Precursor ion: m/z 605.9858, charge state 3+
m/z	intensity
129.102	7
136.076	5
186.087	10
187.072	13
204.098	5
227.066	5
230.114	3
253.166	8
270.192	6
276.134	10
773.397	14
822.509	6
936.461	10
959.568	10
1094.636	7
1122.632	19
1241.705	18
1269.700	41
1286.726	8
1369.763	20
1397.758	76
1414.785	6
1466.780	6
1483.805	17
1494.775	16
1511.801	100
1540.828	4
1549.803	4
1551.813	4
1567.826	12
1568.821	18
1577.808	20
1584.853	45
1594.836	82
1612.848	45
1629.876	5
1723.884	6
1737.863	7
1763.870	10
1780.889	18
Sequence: IRPLWRHYFQNTQG, confident, 99%
Modified residues: none
Chemical formula: C84H122N26O20
Monoisotopic mass: 1814.9329 Da
Backbone bonds with an ion: 8 of 13
Order taken from the database: I1-R2, P3-R6, Q13-G14
Labelled peaks:
m/z 136.08: imm Y
m/z 186.09: y(2)-18
m/z 187.07: y(2)-17
m/z 204.10: y(2)
m/z 230.11: internal-TQ
m/z 253.17: b(2)-17
m/z 270.19: b(2)
m/z 276.13: internal-FQ
m/z 822.51: b(6)
m/z 959.57: b(7)
m/z 1094.64: a(8)
m/z 1122.63: b(8)
m/z 1241.71: a(9)
m/z 1269.70: b(9)
m/z 1369.76: a(10)
m/z 1397.76: b(10)
m/z 1483.81: a(11)
m/z 1494.78: b(11)-17
m/z 1511.80: b(11)
m/z 1584.85: a(12)
m/z 1594.84: b(12)-18
m/z 1612.85: b(12)
m/z 1723.88: b(13)-17

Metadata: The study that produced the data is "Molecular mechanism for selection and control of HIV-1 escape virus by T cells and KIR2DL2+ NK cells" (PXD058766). Organisms in this study: Homo sapiens and Human immunodeficiency virus 1. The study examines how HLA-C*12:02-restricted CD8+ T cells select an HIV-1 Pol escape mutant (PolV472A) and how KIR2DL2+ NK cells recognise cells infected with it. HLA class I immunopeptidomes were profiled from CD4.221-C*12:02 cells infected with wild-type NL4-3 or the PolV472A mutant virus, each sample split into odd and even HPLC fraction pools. Sample details: strain: CD4.221-C*12:02; material: B lymphoblastoid cells; treatment: HIV-1 NL4-3 PolV472A infection; genotype: virus Pol V472A mutant; time: 3 days post infection; extract: HLA class I peptides (W6/32 immunoprecipitation); fraction: odd fraction pool. Was there a digestion step? No, the peptides were measured without protease treatment. Mass spectrometer: Q Exactive HF.